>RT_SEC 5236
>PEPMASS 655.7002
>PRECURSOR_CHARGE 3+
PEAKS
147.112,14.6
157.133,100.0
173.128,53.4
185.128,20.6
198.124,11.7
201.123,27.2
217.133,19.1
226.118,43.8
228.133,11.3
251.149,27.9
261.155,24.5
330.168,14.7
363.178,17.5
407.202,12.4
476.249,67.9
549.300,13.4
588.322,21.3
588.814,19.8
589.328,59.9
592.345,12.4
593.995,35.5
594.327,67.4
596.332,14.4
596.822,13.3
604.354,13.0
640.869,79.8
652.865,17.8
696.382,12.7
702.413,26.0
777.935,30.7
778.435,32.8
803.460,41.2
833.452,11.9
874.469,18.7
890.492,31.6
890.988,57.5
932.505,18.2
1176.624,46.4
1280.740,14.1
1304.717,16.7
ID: ALPQHLKPFETLLSQNK as its M+1 isotope (uncertain) or ALPQ(deam)HLKPFETLLSQNK (outside chance)
Either deamidation, or the instrument picked a heavier isotope.
Measured neutral mass: 1964.079 Da (M+1 peak)
Labelled peaks for the leading candidate:
147.112 → y1
157.133 → a2
173.128 → LS-CO internal
185.128 → b2
198.124 → PQ-CO internal
201.123 → LS internal
226.118 → PQ internal
251.149 → HL internal
261.155 → y2
363.178 → PQH internal
476.249 → y4
588.814 → y10^2
589.328 → y5
593.995 → y15^3
594.327 → y15^3+i
604.354 → PQHLK internal
652.865 → y11^2
702.413 → y6
777.935 → y13^2
778.435 → y13^2+i
803.460 → y7
833.452 → y14-NH3^2
890.492 → y15^2
890.988 → y15^2+i
932.505 → y8
1176.624 → y10
1304.717 → y11

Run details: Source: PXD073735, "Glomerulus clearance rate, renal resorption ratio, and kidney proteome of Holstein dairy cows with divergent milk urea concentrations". This one is from Bos taurus. Conditions of this sample: strain: German Holstein; material: kidney cortex and medulla; medium: total mixed ration, 15% crude protein. Enzyme used for proteolysis: trypsin. The instrument used was Q Exactive HF.